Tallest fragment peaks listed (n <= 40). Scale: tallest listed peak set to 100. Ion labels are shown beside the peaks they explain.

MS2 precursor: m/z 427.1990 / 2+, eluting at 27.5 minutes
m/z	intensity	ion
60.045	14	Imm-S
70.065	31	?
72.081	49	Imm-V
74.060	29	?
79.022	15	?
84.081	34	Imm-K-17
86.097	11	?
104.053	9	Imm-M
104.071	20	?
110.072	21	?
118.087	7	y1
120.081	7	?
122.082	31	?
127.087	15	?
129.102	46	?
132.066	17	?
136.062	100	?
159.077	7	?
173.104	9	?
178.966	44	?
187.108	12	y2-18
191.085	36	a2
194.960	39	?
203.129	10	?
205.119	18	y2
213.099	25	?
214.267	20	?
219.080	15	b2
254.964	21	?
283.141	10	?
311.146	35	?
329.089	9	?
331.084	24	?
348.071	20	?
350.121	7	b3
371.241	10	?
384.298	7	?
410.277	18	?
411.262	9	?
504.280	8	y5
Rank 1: M[Oxidation]AMNGKSV
How sure: good, 90%
PTMs: oxidation on M1
Calculated mass: 852.3834 Da
Intensity explained: 24%
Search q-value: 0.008
From protein: Cold-inducible RNA-binding protein (CIRBP, Q14011)
Taxon: Homo sapiens
Residues whose order the peaks leave open: M1-A2, N4-K6

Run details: Species listed for the study: Homo sapiens and Human immunodeficiency virus 1. Conditions of this sample: strain: CD4.221-C*12:02; material: B lymphoblastoid cells; treatment: HIV-1 NL4-3 PolV472A infection; genotype: virus Pol V472A mutant; time: 3 days post infection; extract: HLA class I peptides (W6/32 immunoprecipitation); fraction: odd fraction pool. Protease digestion: not performed. Acquisition was done on Q Exactive HF.